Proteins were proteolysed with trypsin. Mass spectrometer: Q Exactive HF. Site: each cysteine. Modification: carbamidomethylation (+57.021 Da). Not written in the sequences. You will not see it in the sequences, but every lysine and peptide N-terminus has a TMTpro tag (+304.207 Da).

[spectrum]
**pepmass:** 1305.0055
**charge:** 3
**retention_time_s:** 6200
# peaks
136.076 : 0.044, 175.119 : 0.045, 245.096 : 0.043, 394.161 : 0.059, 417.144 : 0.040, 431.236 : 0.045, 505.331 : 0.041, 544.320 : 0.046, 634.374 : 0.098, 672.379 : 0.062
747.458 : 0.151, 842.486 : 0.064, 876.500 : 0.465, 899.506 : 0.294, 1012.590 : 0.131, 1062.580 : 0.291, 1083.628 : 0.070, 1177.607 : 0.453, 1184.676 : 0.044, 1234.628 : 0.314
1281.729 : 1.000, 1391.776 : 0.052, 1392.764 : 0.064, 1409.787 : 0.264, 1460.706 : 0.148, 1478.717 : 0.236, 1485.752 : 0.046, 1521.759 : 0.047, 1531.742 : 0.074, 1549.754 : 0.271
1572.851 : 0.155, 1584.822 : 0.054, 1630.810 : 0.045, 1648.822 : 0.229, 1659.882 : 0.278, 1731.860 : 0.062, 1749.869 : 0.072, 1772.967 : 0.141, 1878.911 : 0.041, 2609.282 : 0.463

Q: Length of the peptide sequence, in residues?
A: It contains 32 residues.

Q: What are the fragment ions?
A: 175.119 y1 +R; 431.236 y3 +QQ; 544.320 y4 +L; 672.379 y5 +Q; 842.486 y7 +GL; 899.506 y8 +G; 1012.590 y9 +L; 1083.628 y10 +A; 1184.676 y11 +T; 1281.729 y12 +P; 1409.787 y13 +Q; 1572.851 y14 +Y; 1659.882 y15 +S; 1772.967 y16 +I; 505.331 b2 +SI; 634.374 b3 +E; 747.458 b4 +L; 876.500 b5 +E; 1062.580 b6 +W; 1177.607 b7 +D; 1234.628 b8 +G; 1478.717 b10 +PM[Oxidation]; 1549.754 b11 +A; 1648.822 b12 +V; 1749.869 b13 +T; 1878.911 b14 +E; 1391.776 y13-H2O; 1392.764 y13-NH3; 1460.706 b10-H2O; 1485.752 b11-CH4SO; 1531.742 b11-H2O; 1584.822 b12-CH4SO; 1630.810 b12-H2O; 1731.860 b13-H2O; 1521.759 a11; 245.096 internal PM[Oxidation]; 394.161 internal TEY; 417.144 internal DGPM[Oxidation]; 136.076 imm Y

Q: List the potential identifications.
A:
- SIELEWDGPM[Oxidation]AVTEYVISYQPTALGGLQLQQR, probability 0.99

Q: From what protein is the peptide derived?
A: Tenascin-R (Tnr, F1LQ63), residues 341 to 372.

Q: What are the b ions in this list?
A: b2, b3, b4, b5, b6, b7, b8, b10, b11, b12, b13 and b14.

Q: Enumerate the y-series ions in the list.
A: y1, y3, y4, y5, y7, y8, y9, y10, y11, y12, y13, y14, y15 and y16.